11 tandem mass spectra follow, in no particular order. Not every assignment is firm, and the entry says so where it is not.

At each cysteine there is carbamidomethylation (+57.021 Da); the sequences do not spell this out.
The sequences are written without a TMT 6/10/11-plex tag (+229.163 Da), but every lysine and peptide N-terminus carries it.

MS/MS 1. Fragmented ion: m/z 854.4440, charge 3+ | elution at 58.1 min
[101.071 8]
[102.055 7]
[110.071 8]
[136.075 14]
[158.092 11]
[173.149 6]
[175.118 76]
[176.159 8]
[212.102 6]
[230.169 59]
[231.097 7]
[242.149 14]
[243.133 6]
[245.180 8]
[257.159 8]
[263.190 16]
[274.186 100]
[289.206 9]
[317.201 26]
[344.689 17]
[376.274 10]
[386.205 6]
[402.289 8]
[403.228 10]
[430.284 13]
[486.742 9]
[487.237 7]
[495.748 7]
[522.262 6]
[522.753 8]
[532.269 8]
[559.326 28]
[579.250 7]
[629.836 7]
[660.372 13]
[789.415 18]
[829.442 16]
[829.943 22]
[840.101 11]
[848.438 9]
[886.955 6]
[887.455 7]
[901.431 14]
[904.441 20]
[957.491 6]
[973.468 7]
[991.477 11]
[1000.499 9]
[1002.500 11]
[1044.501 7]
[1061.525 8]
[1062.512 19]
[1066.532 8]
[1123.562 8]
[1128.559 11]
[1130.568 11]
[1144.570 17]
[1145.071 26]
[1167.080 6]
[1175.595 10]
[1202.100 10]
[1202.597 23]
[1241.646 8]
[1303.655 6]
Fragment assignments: 175.118 is y1 | 274.186 is y2 | 403.228 is y3 | 532.269 is y4 | 344.689 is y5^2 | 629.836 is y10^2 | 829.442 is y14^2 | 886.955 is y15^2 | 317.201 is b1 | 430.284 is b2 | 559.326 is b3 | 660.372 is b4 | 789.415 is b5 | 904.441 is b6 | 991.477 is b7 | 1062.512 is b8 | 1175.595 is b9 | 1303.655 is b10 | 1144.570 is b18^2 | 158.092 is y1-NH3 | 257.159 is y2-NH3 | 386.205 is y3-NH3 | 901.431 is y7-NH3 | 1000.499 is y8-NH3 | 1128.559 is y9-NH3 | 1241.646 is y10-NH3 | 973.468 is b7-H2O | 1044.501 is b8-H2O | 289.206 is a1 | 402.289 is a2 | 848.438 is p-H2O^3 | 231.097 is internal-ET | 242.149 is internal-LQ | 243.133 is internal-LE | 101.071 is Imm-Q | 102.055 is Imm-E | 230.169 is tag ion | 829.943 is y14^2 isotope | 887.455 is y15^2 isotope | 1145.071 is b18^2 isotope
ID: SLETEN(deam)SALQLQVTEREEVR
Assignment confidence: almost certain
Modified residues: deamidation on N6
Formula: C104[13C]4H182N29[15N]O41
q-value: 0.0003
Measured neutral mass: 2560.310 Da

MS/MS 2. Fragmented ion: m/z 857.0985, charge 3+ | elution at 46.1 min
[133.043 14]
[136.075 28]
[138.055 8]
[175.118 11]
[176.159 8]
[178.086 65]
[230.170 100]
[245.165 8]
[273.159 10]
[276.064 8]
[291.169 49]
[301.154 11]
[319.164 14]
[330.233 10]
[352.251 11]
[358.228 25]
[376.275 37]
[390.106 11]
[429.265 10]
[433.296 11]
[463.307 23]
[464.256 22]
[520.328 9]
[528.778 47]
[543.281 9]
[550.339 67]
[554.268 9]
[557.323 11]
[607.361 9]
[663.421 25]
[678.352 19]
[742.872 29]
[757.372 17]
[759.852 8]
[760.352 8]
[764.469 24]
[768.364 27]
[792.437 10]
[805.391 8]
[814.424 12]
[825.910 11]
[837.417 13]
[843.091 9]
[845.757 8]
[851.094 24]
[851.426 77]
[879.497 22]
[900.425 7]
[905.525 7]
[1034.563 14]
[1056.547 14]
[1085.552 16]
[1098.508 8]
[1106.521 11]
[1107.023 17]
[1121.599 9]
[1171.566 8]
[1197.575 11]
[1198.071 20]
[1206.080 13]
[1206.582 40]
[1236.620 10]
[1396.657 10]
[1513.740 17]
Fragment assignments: 376.275 is y1 | 433.296 is y2 | 520.328 is y3 | 607.361 is y4 | 792.437 is y6 | 905.525 is y7 | 1056.547 is y8 | 528.778 is y8^2 | 1171.566 is y9 | 678.352 is y11^2 | 742.872 is y12^2 | 358.228 is b1 | 429.265 is b2 | 557.323 is b3 | 814.424 is b5 | 1085.552 is b7 | 543.281 is b7^2 | 1513.740 is b11 | 757.372 is b11^2 | 1197.575 is b8-NH3 | 330.233 is a1 | 851.094 is p-H2O^3 | 851.426 is p-NH3^3 | 230.170 is tag ion
ID: QAQQERDELADEIANSSGK with a sodium ion in place of a proton (+21.982 Da); the site is not settled
Assignment confidence: highly likely
Measured neutral mass: 2568.274 Da

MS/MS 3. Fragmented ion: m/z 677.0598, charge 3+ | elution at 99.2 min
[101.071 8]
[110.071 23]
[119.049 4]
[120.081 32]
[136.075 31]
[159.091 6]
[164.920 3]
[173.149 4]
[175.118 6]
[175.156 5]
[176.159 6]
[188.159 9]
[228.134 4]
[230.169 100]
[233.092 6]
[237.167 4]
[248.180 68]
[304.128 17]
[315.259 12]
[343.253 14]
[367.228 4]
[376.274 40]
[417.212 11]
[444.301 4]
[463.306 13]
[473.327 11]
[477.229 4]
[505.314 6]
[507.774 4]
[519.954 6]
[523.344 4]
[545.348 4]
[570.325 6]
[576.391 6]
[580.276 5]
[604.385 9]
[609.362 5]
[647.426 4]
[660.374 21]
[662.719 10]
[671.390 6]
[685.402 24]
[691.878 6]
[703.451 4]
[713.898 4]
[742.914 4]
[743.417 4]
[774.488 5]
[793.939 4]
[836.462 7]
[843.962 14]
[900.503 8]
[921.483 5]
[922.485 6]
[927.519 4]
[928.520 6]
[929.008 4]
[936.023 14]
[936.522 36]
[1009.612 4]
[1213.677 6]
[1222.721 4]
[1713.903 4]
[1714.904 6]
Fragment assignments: none made
ID: not identified
Measured neutral mass: 2028.158 Da

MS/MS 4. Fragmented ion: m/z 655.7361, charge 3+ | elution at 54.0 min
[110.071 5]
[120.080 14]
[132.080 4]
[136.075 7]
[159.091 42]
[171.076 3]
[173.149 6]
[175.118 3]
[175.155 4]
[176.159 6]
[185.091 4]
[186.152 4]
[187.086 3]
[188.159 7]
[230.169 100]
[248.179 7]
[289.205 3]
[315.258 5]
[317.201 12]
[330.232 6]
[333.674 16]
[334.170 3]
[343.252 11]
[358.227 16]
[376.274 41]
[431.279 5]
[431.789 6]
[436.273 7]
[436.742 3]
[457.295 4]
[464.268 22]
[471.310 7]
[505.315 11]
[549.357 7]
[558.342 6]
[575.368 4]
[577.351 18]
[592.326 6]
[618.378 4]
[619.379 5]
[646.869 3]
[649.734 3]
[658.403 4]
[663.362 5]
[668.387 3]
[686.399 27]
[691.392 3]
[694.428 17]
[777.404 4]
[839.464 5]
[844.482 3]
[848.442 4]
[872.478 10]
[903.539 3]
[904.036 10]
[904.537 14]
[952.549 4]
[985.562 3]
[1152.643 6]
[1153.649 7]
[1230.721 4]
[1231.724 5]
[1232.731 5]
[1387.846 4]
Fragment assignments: 376.274 is y1 | 505.315 is y2 | 431.789 is y3^2 | 1387.846 is y8 | 694.428 is y8^2 | 317.201 is b1 | 464.268 is b2 | 577.351 is b3 | 289.205 is a1 | 436.273 is a2 | 549.357 is a3 | 120.080 is Imm-F | 230.169 is tag ion
ID: SFIPSLVEKEK at M+1
Assignment confidence: almost certain
Modified residues: only the fixed ones
Formula: C83[13C]12H157N16[15N]3O24
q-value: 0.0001
Measured neutral mass: 1964.186 Da (M+1 peak)

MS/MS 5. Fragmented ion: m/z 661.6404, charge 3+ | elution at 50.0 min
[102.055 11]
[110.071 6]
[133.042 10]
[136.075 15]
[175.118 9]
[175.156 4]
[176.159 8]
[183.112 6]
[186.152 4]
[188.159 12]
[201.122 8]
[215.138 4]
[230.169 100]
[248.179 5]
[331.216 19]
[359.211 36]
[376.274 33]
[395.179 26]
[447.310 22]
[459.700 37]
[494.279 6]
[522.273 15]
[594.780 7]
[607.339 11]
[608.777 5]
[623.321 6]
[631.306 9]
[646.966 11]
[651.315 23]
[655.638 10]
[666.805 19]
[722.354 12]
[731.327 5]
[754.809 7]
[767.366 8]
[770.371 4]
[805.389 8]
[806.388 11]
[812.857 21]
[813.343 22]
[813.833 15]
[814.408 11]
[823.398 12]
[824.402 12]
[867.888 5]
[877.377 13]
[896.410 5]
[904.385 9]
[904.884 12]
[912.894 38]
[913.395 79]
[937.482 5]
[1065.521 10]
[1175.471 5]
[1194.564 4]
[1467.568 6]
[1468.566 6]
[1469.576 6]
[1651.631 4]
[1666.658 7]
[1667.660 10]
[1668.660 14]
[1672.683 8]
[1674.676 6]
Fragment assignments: 376.274 is y1 | 447.310 is y2 | 607.339 is y3 | 767.366 is y4 | 459.700 is y5^2 | 666.805 is y9^2 | 731.327 is y10^2 | 812.857 is y11^2 | 359.211 is b1 | 522.273 is b2 | 651.315 is b3 | 722.354 is b4 | 823.398 is b5 | 1065.521 is b7 | 805.389 is b5-H2O | 331.216 is a1 | 494.279 is a2 | 623.321 is a3 | 655.638 is p-H2O^3 | 102.055 is Imm-E | 133.042 is Imm-C(cam) | 136.075 is Imm-Y | 230.169 is tag ion | 824.402 is b5 isotope
ID: EYEATLEECCAK, carrying a sodium ion in place of a proton (+21.982 Da) at an undetermined site
Assignment confidence: highly likely
Measured neutral mass: 1981.899 Da

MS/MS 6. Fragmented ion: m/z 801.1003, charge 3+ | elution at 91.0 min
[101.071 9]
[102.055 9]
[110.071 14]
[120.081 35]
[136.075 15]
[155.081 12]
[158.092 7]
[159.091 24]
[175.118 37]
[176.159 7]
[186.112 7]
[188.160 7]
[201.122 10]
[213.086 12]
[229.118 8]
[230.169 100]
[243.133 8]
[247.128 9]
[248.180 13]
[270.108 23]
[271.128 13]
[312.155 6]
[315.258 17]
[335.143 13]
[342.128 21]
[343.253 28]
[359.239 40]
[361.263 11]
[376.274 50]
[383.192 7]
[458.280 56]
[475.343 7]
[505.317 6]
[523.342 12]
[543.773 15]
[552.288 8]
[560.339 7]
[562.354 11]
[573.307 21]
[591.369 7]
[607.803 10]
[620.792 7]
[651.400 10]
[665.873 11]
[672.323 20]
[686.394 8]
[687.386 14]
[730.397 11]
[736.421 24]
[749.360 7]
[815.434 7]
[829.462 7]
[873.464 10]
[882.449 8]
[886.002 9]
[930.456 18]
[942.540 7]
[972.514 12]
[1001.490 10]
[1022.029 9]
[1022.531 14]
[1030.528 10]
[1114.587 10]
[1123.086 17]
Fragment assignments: 175.118 is y1 | 359.239 is y3 | 736.421 is y11^2 | 972.514 is y15^2 | 343.253 is b1 | 458.280 is b2 | 573.307 is b3 | 686.394 is b4 | 815.434 is b5 | 930.456 is b6 | 1001.490 is b7 | 1114.587 is b8 | 1022.029 is b14^2 | 158.092 is y1-NH3 | 942.540 is y6-H2O | 315.258 is a1 | 101.071 is Imm-Q | 102.055 is Imm-E | 230.169 is tag ion | 1022.531 is b14^2 isotope
ID: LN(deam)DLEDALQQAKEDLAR
Assignment confidence: almost certain
Modified residues: deamidation on N2
Formula: C97[13C]8H175N25[15N]2O36
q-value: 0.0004
Measured neutral mass: 2400.279 Da

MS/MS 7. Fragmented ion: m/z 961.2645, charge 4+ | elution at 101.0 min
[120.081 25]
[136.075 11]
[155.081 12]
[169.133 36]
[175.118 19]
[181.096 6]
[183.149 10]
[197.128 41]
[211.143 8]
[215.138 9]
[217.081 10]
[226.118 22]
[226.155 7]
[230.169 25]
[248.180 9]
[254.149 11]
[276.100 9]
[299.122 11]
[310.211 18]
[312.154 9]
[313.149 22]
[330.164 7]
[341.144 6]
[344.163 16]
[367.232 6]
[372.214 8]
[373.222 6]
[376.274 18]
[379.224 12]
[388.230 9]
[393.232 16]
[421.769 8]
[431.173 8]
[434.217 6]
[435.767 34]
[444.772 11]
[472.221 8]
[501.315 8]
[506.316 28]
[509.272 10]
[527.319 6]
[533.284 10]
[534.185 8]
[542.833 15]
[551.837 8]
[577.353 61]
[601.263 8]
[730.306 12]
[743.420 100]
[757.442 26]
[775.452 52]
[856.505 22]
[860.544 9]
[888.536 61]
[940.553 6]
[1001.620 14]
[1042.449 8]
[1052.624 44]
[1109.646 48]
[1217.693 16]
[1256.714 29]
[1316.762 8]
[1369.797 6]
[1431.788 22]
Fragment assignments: 175.118 is y1 | 434.217 is y3 | 533.284 is y4 | 743.420 is y6 | 372.214 is y6^2 | 393.232 is b1 | 506.316 is b2 | 577.353 is b3 | 775.452 is b5 | 888.536 is b6 | 1001.620 is b7 | 757.442 is b5-H2O | 860.544 is a6 | 254.149 is internal-GPV | 310.211 is internal-PIV | 312.154 is internal-VDP | 313.149 is internal-PQS | 341.144 is internal-DPQ | 509.272 is internal-PQSPV | 120.081 is Imm-F | 136.075 is Imm-Y | 230.169 is tag ion
ID: YIAPTILVDVDPQSPVMQEEIFGPVMPIVCVR
Assignment confidence: highly likely
Modified residues: only the fixed ones
Formula: C172[13C]4H282N39[15N]O49S3
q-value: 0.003
Measured neutral mass: 3841.029 Da

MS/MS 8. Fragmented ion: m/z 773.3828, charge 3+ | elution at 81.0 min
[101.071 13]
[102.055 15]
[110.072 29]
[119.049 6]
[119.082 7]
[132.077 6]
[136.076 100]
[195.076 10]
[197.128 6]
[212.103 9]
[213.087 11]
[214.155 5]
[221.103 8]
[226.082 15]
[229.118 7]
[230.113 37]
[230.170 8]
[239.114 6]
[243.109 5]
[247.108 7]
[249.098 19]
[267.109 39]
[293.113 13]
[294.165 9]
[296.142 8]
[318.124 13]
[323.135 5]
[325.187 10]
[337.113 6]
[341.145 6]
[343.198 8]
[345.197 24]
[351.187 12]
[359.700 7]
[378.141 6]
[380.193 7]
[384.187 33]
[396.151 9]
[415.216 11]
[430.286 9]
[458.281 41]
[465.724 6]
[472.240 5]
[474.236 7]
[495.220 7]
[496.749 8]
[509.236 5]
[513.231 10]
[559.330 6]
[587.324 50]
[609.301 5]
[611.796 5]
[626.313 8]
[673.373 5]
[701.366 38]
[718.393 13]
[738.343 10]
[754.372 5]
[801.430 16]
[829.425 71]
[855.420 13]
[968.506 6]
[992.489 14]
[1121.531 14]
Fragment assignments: 384.187 is y3 | 513.231 is y4 | 626.313 is y5 | 754.372 is y6 | 855.420 is y7 | 968.506 is y8 | 345.197 is b1 | 458.281 is b2 | 587.324 is b3 | 701.366 is b4 | 829.425 is b5 | 992.489 is b6 | 1121.531 is b7 | 229.118 is y2-H2O | 495.220 is y4-H2O | 430.286 is a2 | 559.330 is a3 | 673.373 is a4 | 801.430 is a5 | 212.103 is internal-TQ-H2O | 230.113 is internal-TQ | 239.114 is internal-EH-CO | 243.109 is internal-NQ | 249.098 is internal-EH-H2O | 267.109 is internal-EH | 293.113 is internal-YE | 325.187 is internal-TQI-H2O | 343.198 is internal-TQI | 378.141 is internal-EHE-H2O | 380.193 is internal-IEH | 396.151 is internal-EHE | 472.240 is internal-ETQI | 509.236 is internal-IEHE | 101.071 is Imm-Q | 102.055 is Imm-E | 110.072 is Imm-H | 136.076 is Imm-Y | 230.170 is tag ion
ID: DIENQYETQITQIEHEV
Assignment confidence: almost certain
Modified residues: only the fixed ones
Formula: C97[13C]4H157N24[15N]O37
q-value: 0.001
Measured neutral mass: 2317.127 Da

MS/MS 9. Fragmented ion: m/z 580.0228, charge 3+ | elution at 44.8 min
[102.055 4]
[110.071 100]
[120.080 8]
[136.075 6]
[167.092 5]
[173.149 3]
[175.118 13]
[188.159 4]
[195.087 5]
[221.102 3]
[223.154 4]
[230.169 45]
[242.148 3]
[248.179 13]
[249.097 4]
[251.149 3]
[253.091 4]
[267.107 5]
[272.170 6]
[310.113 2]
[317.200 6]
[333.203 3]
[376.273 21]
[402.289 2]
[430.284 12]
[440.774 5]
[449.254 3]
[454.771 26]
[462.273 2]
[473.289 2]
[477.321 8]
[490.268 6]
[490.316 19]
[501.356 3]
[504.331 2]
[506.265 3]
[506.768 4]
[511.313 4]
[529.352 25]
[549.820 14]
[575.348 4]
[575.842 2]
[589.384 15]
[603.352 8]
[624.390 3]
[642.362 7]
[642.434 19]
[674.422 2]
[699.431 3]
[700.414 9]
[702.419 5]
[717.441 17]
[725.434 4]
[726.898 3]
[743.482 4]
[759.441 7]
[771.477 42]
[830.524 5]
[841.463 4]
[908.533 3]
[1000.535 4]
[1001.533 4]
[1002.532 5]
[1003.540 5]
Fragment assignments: 376.273 is y1 | 490.316 is y2 | 589.384 is y3 | 717.441 is y4 | 830.524 is y5 | 317.200 is b1 | 430.284 is b2 | 529.352 is b3 | 642.434 is b4 | 771.477 is b5 | 908.533 is b6 | 454.771 is b6^2 | 511.313 is b7^2 | 473.289 is y2-NH3 | 699.431 is y4-H2O | 700.414 is y4-NH3 | 402.289 is a2 | 501.356 is a3 | 743.482 is a5 | 223.154 is internal-HI-CO | 242.148 is internal-IQ | 249.097 is internal-EH-H2O | 251.149 is internal-HI | 267.107 is internal-EH | 102.055 is Imm-E | 110.071 is Imm-H | 230.169 is tag ion
ID: SLVIEHIQVNK
Assignment confidence: almost certain
Modified residues: only the fixed ones
Formula: C73[13C]8H138N18[15N]2O21
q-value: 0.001
Measured neutral mass: 1737.047 Da

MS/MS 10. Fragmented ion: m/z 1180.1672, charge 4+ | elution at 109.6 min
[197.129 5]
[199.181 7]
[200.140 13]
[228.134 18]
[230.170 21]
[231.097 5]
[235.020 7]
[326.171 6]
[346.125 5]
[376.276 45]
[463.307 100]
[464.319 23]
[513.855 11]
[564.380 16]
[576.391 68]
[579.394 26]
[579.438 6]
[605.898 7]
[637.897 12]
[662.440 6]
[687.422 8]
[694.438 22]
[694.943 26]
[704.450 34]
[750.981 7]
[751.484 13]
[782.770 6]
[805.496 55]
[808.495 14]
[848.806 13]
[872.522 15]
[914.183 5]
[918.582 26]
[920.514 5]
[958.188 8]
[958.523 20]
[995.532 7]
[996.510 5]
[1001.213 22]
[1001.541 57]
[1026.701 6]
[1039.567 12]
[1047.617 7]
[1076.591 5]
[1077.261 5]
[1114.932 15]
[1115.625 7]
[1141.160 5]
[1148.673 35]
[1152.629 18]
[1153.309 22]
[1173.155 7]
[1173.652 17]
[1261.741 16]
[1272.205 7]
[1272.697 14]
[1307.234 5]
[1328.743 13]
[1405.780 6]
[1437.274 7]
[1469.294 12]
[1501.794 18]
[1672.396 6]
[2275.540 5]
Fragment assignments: 376.276 is y1 | 463.307 is y2 | 576.391 is y3 | 704.450 is y4 | 805.496 is y5 | 918.582 is y6 | 1047.617 is y7 | 1148.673 is y8 | 1261.741 is y9 | 464.319 is b4^2 | 1026.701 is b5 | 513.855 is b5^2 | 564.380 is b6^2 | 637.897 is b7^2 | 694.438 is b8^2 | 750.981 is b9^2 | 808.495 is b10^2 | 872.522 is b11^2 | 1115.625 is b15^2 | 1173.155 is b16^2 | 1272.205 is b18^2 | 1328.743 is b19^2 | 958.188 is b21^3 | 1001.213 is b22^3 | 1076.591 is b24^3 | 687.422 is y4-NH3 | 200.140 is internal-NL-CO | 228.134 is internal-NL | 231.097 is internal-TE | 346.125 is internal-TDE | 230.170 is tag ion | 694.943 is b8^2 isotope | 751.484 is b9^2 isotope | 958.523 is b21^3 isotope | 1001.541 is b22^3 isotope | 1173.652 is b16^2 isotope | 1272.697 is b18^2 isotope
ID: KNLLVTM(ox)LIDQLCGRDPTLTDELLNILTELTQLSK at M+2
Assignment confidence: highly likely
Modified residues: oxidation on M7
Formula: C199[13C]12H363N48[15N]3O64S2
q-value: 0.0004
Measured neutral mass: 4716.640 Da (M+2 peak)

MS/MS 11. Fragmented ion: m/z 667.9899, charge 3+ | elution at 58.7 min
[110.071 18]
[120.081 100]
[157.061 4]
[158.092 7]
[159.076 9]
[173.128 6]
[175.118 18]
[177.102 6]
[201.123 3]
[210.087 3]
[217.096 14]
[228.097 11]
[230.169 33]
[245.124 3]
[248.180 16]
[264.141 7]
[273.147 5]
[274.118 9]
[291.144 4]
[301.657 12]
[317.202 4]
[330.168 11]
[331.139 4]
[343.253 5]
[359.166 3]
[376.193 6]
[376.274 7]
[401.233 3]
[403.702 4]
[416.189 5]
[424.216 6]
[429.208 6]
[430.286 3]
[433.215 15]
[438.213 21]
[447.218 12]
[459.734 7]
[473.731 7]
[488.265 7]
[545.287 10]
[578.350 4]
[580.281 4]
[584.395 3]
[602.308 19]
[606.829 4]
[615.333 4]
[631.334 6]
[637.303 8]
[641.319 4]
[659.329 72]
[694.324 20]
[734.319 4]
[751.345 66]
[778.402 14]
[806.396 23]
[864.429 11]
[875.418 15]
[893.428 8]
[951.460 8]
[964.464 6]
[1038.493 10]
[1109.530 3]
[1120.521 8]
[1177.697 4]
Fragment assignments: 175.118 is y1 | 376.193 is y4 | 433.215 is y5 | 580.281 is y6 | 637.303 is y7 | 694.324 is y8 | 751.345 is y9 | 864.429 is y10 | 951.460 is y11 | 1038.493 is y12 | 1109.530 is y13 | 401.233 is b3 | 488.265 is b4 | 545.287 is b5 | 602.308 is b6 | 659.329 is b7 | 806.396 is b8 | 893.428 is b9 | 964.464 is b10 | 158.092 is y1-NH3 | 245.124 is y2-NH3 | 359.166 is y4-NH3 | 416.189 is y5-NH3 | 734.319 is y9-NH3 | 641.319 is b7-H2O | 875.418 is b9-H2O | 1120.521 is b12-H2O | 631.334 is a7 | 778.402 is a8 | 159.076 is internal-SA | 173.128 is internal-SL-CO | 201.123 is internal-SL | 120.081 is Imm-F | 230.169 is tag ion
ID: GGGSGGGFSASSLGGGFGGGSR
Assignment confidence: almost certain
Modified residues: only the fixed ones
Formula: C80[13C]4H129N26[15N]O30
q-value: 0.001
Measured neutral mass: 2000.948 Da

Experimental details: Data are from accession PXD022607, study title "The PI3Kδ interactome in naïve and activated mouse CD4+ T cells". The origin of the sample is Mus musculus. Streptavidin pull-down of p110δ-AviTag or control from lysates; in-gel trypsin digestion; TMT10plex labelling; high-pH reversed-phase fractionation; nLC-MS/MS on Q Exactive Plus with HCD. Sample conditions: material: CD4+ T cell blasts; extract: streptavidin affinity purification; mixed: p110δ-AviTag vs control pull-down, unstimulated vs TCR-stimulated. The protease here was trypsin. Fragmentation was carried out by HCD, with Q Exactive Plus as the instrument.